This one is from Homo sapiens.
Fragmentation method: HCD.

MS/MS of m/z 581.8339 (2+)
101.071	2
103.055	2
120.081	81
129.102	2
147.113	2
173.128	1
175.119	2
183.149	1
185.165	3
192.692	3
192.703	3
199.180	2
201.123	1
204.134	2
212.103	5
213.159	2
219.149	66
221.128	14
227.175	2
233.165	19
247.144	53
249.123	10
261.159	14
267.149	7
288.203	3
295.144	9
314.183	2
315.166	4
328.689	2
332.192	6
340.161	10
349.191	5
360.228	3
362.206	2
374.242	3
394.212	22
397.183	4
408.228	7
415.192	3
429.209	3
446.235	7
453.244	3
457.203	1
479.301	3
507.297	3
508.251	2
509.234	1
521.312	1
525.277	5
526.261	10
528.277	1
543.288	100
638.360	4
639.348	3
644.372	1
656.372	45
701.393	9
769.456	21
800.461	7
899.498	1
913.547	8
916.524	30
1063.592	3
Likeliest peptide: VFFILPNQGK
ID confidence: high
Could also be: none in contention
Modifications: none | Calculated mass: 1161.6546 Da | Precursor error: -1.2 ppm | Share of listed intensity explained: 85% | Bond coverage: 9 of 9 | Source protein: Kallistatin (SERPINA4, P29622) | Protein positions: 276-285 | Species: Homo sapiens | Observed mass: 1161.653 Da
Identified fragments: {"543.288": "y5", "120.081": "imm(F)", "219.149": "a2", "247.144": "b2", "656.372": "y6", "916.524": "y8", "394.212": "b3", "769.456": "y7", "233.165": "int. FI-CO", "261.159": "int. FI", "526.261": "y5-NH3", "340.161": "int. PNQ", "295.144": "int. FF", "267.149": "int. FF-CO", "446.235": "y4", "408.228": "int. FFI", "332.192": "y3", "212.103": "int. PN", "315.166": "y3-NH3", "397.183": "int. PNQG", "507.297": "b4", "1063.592": "y9", "453.244": "int. LPNQ", "429.209": "y4-NH3", "374.242": "int. FIL", "479.301": "a4", "639.348": "y6-NH3", "314.183": "y3-H2O", "204.134": "y2", "129.102": "y1-H2O", "227.175": "int. IL", "147.113": "y1", "101.071": "imm(Q)", "199.180": "int. IL-CO", "328.689": "y6++", "521.312": "int. FFIL", "899.498": "y8-NH3"}